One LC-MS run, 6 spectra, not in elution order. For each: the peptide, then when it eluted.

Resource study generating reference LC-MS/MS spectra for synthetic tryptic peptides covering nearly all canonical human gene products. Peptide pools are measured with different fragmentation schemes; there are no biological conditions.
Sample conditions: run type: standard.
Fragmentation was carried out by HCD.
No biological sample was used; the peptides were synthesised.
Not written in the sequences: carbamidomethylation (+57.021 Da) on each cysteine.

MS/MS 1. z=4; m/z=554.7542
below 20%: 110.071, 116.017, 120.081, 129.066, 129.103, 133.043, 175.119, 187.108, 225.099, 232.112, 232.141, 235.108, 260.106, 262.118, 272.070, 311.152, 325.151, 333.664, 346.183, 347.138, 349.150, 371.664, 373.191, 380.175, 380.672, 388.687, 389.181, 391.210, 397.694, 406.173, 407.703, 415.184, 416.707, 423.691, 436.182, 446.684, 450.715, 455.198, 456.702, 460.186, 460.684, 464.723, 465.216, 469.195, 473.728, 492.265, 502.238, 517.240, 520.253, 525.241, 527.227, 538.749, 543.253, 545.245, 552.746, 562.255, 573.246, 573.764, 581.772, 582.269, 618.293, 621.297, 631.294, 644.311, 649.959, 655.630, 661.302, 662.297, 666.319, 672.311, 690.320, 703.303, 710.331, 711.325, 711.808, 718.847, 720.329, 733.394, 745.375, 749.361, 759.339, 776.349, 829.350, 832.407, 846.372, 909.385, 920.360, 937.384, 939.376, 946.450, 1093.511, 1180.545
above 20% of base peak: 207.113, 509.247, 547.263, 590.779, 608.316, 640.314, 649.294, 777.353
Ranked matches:
  SFREEQCVSFNSHVYNGR - 99%
Peak annotations: immonium H at 110.071, immonium F at 120.081, immonium C(cam) at 133.043, y1 at 175.119, int(VS) at 187.108, a2 at 207.113, int(SH) at 225.099, int(CV-28) at 232.112, y2 at 232.141, b2 at 235.108, int(CV) at 260.106, int(FN) at 262.118, b5^2+ at 325.151, y3 at 346.183, int(CVS) at 347.138, int(SFN) at 349.150, y6^2+ at 373.191, b6-18^2+ at 380.175, b6^2+ at 389.181, b3 at 391.210, y7-18^2+ at 407.703, y7^2+ at 416.707, int(SFNS) at 436.182, b7-18^2+ at 460.186, b7-17^2+ at 460.684, y8-18^2+ at 464.723, y8-17^2+ at 465.216, b7^2+ at 469.195, y8^2+ at 473.728, b4-18 at 502.238, y4 at 509.247, b4 at 520.253, y9-17^2+ at 538.749, int(REEQ) at 543.253, y9^2+ at 547.263, y10-18^2+ at 581.772, y10-17^2+ at 582.269, y10^2+ at 590.779, y5 at 608.316, a5 at 621.297, y11^2+ at 640.314, b5 at 649.294, y16^3+ at 661.302, b16^3+ at 662.297, y17^3+ at 710.331, y12-18^2+ at 711.325, y12^2+ at 720.329, y6 at 745.375, a6 at 749.361, b6-18 at 759.339, b6 at 777.353, y7 at 832.407, a7 at 909.385, b7-17 at 920.360, b7 at 937.384, y8 at 946.450, y9 at 1093.511, y10 at 1180.545
Elution time: 27.4 minutes

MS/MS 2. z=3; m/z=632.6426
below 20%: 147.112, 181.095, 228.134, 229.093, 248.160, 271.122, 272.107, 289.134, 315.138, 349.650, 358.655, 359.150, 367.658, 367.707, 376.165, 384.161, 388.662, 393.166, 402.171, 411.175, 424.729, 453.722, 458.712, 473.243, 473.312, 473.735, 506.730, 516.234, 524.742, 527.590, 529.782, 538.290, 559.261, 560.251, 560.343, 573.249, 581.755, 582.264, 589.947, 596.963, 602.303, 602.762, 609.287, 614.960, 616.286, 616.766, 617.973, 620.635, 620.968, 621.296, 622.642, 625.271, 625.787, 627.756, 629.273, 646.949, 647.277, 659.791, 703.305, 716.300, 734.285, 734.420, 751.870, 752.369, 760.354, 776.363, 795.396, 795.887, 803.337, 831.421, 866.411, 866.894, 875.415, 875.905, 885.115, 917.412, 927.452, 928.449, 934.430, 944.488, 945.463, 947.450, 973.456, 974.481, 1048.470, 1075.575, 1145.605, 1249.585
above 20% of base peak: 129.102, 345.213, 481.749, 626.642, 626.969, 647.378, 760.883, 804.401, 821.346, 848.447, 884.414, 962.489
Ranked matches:
  KCSPSSSSINNSSSKPTK - 99%
Peak annotations: y1-18 at 129.102, y1 at 147.112, int(IN) at 228.134, int(NN) at 229.093, y2 at 248.160, b2-18 at 271.122, b2-17 at 272.107, b2 at 289.134, b6-18^2+ at 315.138, y3 at 345.213, b7-18^2+ at 358.655, b7-17^2+ at 359.150, b7^2+ at 367.658, y7^2+ at 367.707, b3 at 376.165, b8-18^2+ at 402.171, b8^2+ at 411.175, y8^2+ at 424.729, b9-18^2+ at 458.712, y9-17^2+ at 473.243, y4 at 473.312, y9^2+ at 481.749, b10-17^2+ at 516.234, b10^2+ at 524.742, y10-17^2+ at 529.782, y10^2+ at 538.290, b5 at 560.251, y5 at 560.343, b11-17^2+ at 573.249, b11^2+ at 581.755, y17^3+ at 589.947, b12-17^2+ at 616.766, b12^2+ at 625.271, precursor-18^3+ at 626.642, precursor-17^3+ at 626.969, b6-18 at 629.273, b6 at 647.277, y6 at 647.378, b13-18^2+ at 659.791, b14-18^2+ at 703.305, b7-18 at 716.300, y15-18^2+ at 751.870, y15-17^2+ at 752.369, y15^2+ at 760.883, b15^2+ at 776.363, y16-18^2+ at 795.396, y16-17^2+ at 795.887, b8-18 at 803.337, y16^2+ at 804.401, b8 at 821.346, y8-17 at 831.421, y8 at 848.447, b17-18^2+ at 866.411, b17-17^2+ at 866.894, b17^2+ at 875.415, y17-17^2+ at 875.905, y17^2+ at 884.414, b9-17 at 917.412, b9 at 934.430, y9-18 at 944.488, y9-17 at 945.463, y9 at 962.489, b10 at 1048.470, y10 at 1075.575
Elution time: 10.4 minutes

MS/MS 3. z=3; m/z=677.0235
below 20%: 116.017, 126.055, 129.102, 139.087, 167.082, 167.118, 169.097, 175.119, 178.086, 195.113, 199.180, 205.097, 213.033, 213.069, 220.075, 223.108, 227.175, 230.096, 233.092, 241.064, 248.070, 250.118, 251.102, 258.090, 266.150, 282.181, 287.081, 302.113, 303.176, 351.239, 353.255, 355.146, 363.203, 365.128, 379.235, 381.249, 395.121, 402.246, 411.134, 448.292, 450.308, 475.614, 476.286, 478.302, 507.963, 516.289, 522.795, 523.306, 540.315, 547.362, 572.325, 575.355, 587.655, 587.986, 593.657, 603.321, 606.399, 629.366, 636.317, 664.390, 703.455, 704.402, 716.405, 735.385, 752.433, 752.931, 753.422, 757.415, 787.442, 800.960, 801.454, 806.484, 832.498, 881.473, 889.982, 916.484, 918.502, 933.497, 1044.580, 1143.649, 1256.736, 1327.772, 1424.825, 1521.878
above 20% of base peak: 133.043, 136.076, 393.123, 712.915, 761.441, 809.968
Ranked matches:
  YSCPPPALVKEALSNVQR - 99%
Peak annotations: immonium C(cam) at 133.043, immonium Y at 136.076, int(PP-28) at 167.118, int(PA) at 169.097, y1 at 175.119, int(PP) at 195.113, int(SC-28) at 220.075, a2 at 223.108, int(CP-28) at 230.096, b2-18 at 233.092, int(SC) at 248.070, b2 at 251.102, int(CP) at 258.090, int(PPA) at 266.150, int(PAL) at 282.181, y2 at 303.176, int(CPP) at 355.146, int(PPPA) at 363.203, int(PPAL) at 379.235, int(PALV) at 381.249, b3-18 at 393.123, y3 at 402.246, b3 at 411.134, int(PPPAL) at 476.286, int(PPALV) at 478.302, y4 at 516.289, y9^2+ at 522.795, y15^3+ at 540.315, y10^2+ at 572.325, int(PPPALV) at 575.355, y16^3+ at 593.657, y5 at 603.321, int(PPALVK) at 606.399, y12^2+ at 664.390, y13-17^2+ at 704.402, y13^2+ at 712.915, y6 at 716.405, y14-18^2+ at 752.433, y14-17^2+ at 752.931, y14^2+ at 761.441, y7 at 787.442, y15-18^2+ at 800.960, y15-17^2+ at 801.454, y15^2+ at 809.968, y16-17^2+ at 881.473, y16^2+ at 889.982, y8 at 916.484, y17^2+ at 933.497, y9 at 1044.580, y10 at 1143.649, y11 at 1256.736, y12 at 1327.772, y13 at 1424.825, y14 at 1521.878
Elution time: 41.7 minutes

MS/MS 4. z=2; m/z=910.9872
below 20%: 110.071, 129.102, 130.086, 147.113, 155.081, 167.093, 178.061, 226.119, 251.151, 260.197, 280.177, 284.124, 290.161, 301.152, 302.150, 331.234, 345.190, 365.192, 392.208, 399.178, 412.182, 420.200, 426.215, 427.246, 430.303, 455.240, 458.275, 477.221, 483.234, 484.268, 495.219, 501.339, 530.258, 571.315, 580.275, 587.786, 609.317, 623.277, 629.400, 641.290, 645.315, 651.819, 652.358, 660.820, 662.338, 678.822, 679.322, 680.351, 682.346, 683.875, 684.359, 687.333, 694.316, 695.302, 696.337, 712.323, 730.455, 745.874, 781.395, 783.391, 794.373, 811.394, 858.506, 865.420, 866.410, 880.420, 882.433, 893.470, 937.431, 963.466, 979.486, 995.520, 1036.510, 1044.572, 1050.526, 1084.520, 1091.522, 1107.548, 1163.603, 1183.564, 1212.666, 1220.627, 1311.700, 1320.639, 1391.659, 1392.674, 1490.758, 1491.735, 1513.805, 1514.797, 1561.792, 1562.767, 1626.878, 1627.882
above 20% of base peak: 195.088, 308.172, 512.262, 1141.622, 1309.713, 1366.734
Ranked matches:
  GHLFGPAPGEQTQAVAIK - 99%
Peak annotations: immonium H at 110.071, y1-18 at 129.102, y1-17 at 130.086, y1 at 147.113, int(GP) at 155.081, a2 at 167.093, b2 at 195.088, int(GPA) at 226.119, int(HL) at 251.151, y2 at 260.197, a3 at 280.177, int(PGE) at 284.124, b3-18 at 290.161, int(TQA) at 301.152, int(FGP) at 302.150, b3 at 308.172, y3 at 331.234, int(PGEQ) at 412.182, a4 at 427.246, y4 at 430.303, b4 at 455.240, a5 at 484.268, y5 at 501.339, b5 at 512.262, y11^2+ at 571.315, int(PAPGEQ) at 580.275, b12-18^2+ at 587.786, b6 at 609.317, y6 at 629.400, int(PGEQTQ) at 641.290, b13-18^2+ at 651.819, a7 at 652.358, b13^2+ at 660.820, b7-18 at 662.338, b7 at 680.351, y14^2+ at 683.875, b14-18^2+ at 687.333, b14^2+ at 696.337, y7 at 730.455, b15^2+ at 745.874, b16^2+ at 781.395, y8 at 858.506, b10 at 963.466, y10 at 1044.572, b11 at 1091.522, y11 at 1141.622, y12 at 1212.666, y13 at 1309.713, b13 at 1320.639, y14 at 1366.734, b14 at 1391.659, b14 isotope at 1392.674, b15 at 1490.758, y15 at 1513.805, y15 isotope at 1514.797, b16 at 1561.792, y16 at 1626.878, y16 isotope at 1627.882
Elution time: 32.4 minutes

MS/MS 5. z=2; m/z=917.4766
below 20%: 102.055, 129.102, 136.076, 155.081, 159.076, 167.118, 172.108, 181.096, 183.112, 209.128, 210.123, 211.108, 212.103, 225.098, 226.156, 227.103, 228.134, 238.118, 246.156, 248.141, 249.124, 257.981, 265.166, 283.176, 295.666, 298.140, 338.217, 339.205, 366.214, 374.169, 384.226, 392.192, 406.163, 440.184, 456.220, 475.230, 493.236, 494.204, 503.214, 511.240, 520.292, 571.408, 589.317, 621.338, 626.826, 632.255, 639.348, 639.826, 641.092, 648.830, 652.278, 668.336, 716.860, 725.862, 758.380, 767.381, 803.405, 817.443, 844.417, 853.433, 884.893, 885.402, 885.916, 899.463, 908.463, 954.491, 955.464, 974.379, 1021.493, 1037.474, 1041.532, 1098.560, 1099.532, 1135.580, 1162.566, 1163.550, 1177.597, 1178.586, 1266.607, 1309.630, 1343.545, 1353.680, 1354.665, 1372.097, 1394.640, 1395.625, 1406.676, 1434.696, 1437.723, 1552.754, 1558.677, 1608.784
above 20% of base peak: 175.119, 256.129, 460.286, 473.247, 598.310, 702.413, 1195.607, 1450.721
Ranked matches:
  KPGTPGTPGSHDLETALR - 99%
Peak annotations: immonium E at 102.055, int(PG) at 155.081, int(GT) at 159.076, y1 at 175.119, b2-17 at 209.128, int(SH) at 225.098, b2 at 226.156, int(PGT-18) at 238.118, int(PGT) at 256.129, b3-18 at 265.166, b3 at 283.176, b4-18 at 366.214, b4 at 384.226, y4 at 460.286, b6-18 at 520.292, y11^2+ at 598.310, b7-18 at 621.338, b7 at 639.348, y12-18^2+ at 639.826, y12^2+ at 648.830, y13-18^2+ at 668.336, y6 at 702.413, y14-18^2+ at 716.860, y14^2+ at 725.862, y15-18^2+ at 767.381, y7 at 817.443, y17-18^2+ at 844.417, y17^2+ at 853.433, precursor-18^2+ at 908.463, y8 at 954.491, y9 at 1041.532, y10 at 1098.560, y11-18 at 1177.597, y11-17 at 1178.586, y11 at 1195.607, y13 at 1353.680, y14 at 1450.721, y16 at 1608.784
Elution time: 26.0 minutes

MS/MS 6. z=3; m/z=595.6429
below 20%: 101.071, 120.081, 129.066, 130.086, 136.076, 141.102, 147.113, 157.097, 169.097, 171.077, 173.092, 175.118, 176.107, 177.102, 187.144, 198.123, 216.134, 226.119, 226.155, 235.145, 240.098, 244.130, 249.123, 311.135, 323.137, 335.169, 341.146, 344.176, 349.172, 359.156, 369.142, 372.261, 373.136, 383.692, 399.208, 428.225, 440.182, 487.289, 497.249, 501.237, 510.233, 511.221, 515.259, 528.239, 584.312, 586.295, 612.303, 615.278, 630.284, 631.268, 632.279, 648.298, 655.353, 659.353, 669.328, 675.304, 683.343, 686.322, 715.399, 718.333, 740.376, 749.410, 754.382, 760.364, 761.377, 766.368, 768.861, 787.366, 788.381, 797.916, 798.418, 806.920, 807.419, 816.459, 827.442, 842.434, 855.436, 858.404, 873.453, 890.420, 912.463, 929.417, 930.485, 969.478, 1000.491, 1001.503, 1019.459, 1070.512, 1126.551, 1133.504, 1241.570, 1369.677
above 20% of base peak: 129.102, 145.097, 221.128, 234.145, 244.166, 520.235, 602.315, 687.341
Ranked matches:
  TADGRVSPAGGTLDDKPK - 99%
Peak annotations: y1-18 at 129.102, y1-17 at 130.086, a2 at 145.097, y1 at 147.113, b2 at 173.092, int(PAG) at 226.119, y2-18 at 226.155, y4-18^2+ at 235.145, y2 at 244.166, b7-18^2+ at 335.169, b7^2+ at 344.176, int(DDK) at 359.156, y3 at 372.261, b8-18^2+ at 383.692, b9^2+ at 428.225, y4 at 487.289, b5 at 501.237, y5-18 at 584.312, y5 at 602.315, b7-18 at 669.328, b7 at 687.341, y6 at 715.399, y15^2+ at 749.410, y16-18^2+ at 797.916, y16-17^2+ at 798.418, y16^2+ at 806.920, y16^2+ isotope at 807.419, y7 at 816.459, a9 at 827.442, y17^2+ at 842.434, b9 at 855.436, y8 at 873.453, b10 at 912.463, y9 at 930.485, b11 at 969.478, b12 at 1070.512
Elution time: 17.5 minutes